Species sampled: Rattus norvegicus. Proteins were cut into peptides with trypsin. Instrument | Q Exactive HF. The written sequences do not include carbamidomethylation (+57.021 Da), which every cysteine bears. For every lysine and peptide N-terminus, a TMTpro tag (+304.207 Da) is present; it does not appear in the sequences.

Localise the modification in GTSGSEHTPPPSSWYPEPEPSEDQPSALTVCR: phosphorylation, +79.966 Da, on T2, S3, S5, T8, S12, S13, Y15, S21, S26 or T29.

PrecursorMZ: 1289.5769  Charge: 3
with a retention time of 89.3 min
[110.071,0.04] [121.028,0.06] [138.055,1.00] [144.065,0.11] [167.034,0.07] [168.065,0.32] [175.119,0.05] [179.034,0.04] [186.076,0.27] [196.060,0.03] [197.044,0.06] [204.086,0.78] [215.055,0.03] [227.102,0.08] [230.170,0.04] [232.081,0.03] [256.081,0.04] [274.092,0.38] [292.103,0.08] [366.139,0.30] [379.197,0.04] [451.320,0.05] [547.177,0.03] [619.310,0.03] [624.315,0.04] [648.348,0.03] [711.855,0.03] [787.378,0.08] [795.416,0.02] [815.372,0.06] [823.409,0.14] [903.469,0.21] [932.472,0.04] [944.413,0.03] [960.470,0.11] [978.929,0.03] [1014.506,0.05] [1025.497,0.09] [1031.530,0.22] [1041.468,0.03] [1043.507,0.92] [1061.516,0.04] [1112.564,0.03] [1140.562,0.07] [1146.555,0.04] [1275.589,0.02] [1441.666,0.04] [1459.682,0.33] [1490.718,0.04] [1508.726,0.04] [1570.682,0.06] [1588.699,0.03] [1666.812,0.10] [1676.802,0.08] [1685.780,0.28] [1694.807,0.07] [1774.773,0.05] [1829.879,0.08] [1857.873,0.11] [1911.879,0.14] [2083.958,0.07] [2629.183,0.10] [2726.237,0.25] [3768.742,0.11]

The peptide is GTSGSEHT[Phospho]PPPSSWYPEPEPSEDQPSALTVCR; the site is T8. The ions b6 at 823.409 and b7 at 960.470 fit T8 and not S5. It is T8, and not S12, that fits y23 at 2629.183 and y24 at 2726.237. On the basis of b6 at 823.409 and b7 at 960.470, the site that fits is T8, not S3.

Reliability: almost certain
Identified fragments: 110.071 immonium H, 175.119 y1, 227.102 internal-PE, 379.197 internal-PPPS, 619.310 b10-H3PO4++, 648.348 y5, 795.416 a6, 823.409 b6, 903.469 y8, 932.472 a7, 960.470 b7, 1014.506 y9-NH3, 1031.530 y9, 1043.507 b8-H3PO4, 1140.562 b9-H3PO4, 1146.555 y10, 1275.589 y11, 1441.666 y13-H2O, 1459.682 y13, 1508.726 b13-H3PO4, 1685.780 y15, 1694.807 b14-H3PO4, 1774.773 b14-H2O, 1857.873 b15-H3PO4, 1911.879 y17, 2083.958 b17-H3PO4, 2629.183 y23, 2726.237 y24